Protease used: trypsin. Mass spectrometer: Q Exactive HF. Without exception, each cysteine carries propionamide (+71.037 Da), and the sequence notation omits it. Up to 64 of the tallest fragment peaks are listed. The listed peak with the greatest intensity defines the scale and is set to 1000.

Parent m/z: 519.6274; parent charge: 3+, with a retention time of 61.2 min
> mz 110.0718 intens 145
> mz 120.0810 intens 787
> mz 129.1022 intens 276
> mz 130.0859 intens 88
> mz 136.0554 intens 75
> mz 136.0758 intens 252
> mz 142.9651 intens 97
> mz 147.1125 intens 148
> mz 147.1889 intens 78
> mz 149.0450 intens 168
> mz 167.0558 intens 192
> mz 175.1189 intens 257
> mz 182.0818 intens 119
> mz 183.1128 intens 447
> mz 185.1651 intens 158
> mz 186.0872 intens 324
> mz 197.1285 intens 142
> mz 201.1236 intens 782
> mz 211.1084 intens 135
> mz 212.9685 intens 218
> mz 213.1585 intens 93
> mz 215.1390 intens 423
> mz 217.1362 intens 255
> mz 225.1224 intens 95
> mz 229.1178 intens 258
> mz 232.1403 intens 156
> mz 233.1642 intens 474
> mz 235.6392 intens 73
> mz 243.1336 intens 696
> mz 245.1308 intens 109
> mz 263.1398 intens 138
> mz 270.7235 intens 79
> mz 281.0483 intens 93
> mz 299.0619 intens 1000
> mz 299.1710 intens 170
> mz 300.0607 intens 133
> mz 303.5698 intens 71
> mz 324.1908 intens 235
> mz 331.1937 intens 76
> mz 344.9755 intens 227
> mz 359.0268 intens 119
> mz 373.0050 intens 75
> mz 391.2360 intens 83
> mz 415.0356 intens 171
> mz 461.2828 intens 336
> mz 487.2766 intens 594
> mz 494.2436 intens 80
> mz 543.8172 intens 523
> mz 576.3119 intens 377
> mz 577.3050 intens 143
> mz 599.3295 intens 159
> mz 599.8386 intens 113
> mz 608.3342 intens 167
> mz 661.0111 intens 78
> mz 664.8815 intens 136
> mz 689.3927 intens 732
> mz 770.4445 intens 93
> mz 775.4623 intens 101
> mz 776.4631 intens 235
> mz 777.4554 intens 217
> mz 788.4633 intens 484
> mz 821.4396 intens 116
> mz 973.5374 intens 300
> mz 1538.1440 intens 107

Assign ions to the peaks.
175.1189 y1 +R
461.2828 y4 +TGK
576.3119 y5 +D
689.3927 y6 +L
788.4633 y7 +V
973.5374 y9 +GQ
487.2766 y9^2+
543.8172 y10^2+ +L
608.3342 y11^2+ +E
664.8815 y12^2+ +L
229.1178 b2 +EV
770.4445 y7-H2O
599.3295 y11-H2O^2+
211.1084 b2-H2O
324.1908 b3-H2O
201.1236 a2
299.1710 int. LGQ

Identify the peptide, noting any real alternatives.
EVLELGQVLDTGKR, probability 0.98

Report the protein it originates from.
Protein canopy homolog 4 (CNPY4, Q3SWX1), residues 59 to 72.